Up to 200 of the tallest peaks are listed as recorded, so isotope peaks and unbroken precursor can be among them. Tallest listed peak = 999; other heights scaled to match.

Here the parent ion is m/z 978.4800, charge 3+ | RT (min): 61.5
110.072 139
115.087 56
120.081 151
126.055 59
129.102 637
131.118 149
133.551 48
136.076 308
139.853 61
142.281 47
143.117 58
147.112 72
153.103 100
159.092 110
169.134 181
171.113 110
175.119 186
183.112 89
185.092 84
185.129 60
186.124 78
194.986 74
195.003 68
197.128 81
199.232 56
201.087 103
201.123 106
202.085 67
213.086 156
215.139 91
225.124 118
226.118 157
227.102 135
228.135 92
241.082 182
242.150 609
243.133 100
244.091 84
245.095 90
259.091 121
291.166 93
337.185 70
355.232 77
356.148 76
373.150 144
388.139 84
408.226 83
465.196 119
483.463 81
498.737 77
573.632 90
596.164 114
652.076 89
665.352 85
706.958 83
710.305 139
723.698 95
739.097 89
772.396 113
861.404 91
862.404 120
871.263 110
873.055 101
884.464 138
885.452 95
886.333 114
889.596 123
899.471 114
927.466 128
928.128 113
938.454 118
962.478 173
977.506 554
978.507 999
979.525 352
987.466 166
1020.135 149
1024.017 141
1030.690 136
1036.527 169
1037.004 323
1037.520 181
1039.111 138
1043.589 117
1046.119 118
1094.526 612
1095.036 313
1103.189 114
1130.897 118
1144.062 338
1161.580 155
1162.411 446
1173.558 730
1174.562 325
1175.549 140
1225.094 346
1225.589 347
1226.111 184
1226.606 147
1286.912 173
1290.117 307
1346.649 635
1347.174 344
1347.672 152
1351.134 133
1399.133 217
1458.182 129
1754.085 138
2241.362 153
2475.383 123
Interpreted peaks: 175.119: y1, 861.404: y7, 962.478: y8, 1173.558: y10, 987.466: y17^2, 1094.526: y19^2, 1144.062: y20^2, 1290.117: y22^2, 1346.649: y23^2, 242.150: b2, 355.232: b3, 1037.004: b18^2, 225.124: b2-NH3, 120.081: imm F, 136.076: imm Y, 1095.036: y19^2 M+1, 1174.562: y10 M+1
Call: LQLEYVDVVFAN[Deamidated]RPDPNTPMEETVR (90%)
Calculated mass: 2932.4277 Da | Matched intensity: 29% | Backbone bonds with an ion: 9 of 24 | Order not shown by the fragments: L1-Q2, E4-Y5, D7-V8, V9-D15, P16-N17, P19-V24

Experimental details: The sample was obtained from Homo sapiens. Proteolysis was carried out with trypsin. The experiment used HCD for fragmentation.